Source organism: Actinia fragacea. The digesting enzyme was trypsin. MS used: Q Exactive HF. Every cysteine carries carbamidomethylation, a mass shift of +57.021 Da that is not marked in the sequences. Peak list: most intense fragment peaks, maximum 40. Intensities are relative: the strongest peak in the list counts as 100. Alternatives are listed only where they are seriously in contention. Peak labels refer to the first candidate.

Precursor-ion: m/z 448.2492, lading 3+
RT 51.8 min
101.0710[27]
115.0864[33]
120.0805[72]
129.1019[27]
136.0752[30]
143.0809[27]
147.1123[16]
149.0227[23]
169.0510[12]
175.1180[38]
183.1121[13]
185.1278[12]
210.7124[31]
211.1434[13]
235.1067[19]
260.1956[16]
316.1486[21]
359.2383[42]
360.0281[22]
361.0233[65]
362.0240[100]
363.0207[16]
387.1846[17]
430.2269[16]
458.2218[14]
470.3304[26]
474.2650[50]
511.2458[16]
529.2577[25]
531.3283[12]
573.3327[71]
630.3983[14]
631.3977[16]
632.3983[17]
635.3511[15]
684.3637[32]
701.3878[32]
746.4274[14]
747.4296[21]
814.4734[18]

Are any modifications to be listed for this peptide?
No, there is none to report.

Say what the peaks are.
175.1180  y1 +R
359.2383  y3 +AL
474.2650  y4 +D
573.3327  y5 +V
701.3878  y6 +Q
814.4734  y7 +L
143.0809  b2 +AA
458.2218  b5 +SDL
529.2577  b6 +A
684.3637  y6-NH3
511.2458  b6-H2O
115.0864  a2
430.2269  a5
316.1486  internal SDL
387.1846  internal ASDL
101.0710  Imm-Q

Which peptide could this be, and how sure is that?
AASDLALQVDALR, probability 0.99

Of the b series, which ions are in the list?
b2, b5 and b6.

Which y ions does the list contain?
y1, y3, y4, y5, y6 and y7.

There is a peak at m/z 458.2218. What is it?
For m/z 458.2218, the assignment is b5: the first 5 residues (AASDL), charge 1+.

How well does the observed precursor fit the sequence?
Calculated m/z 448.2490 implies an error of +0.4 ppm.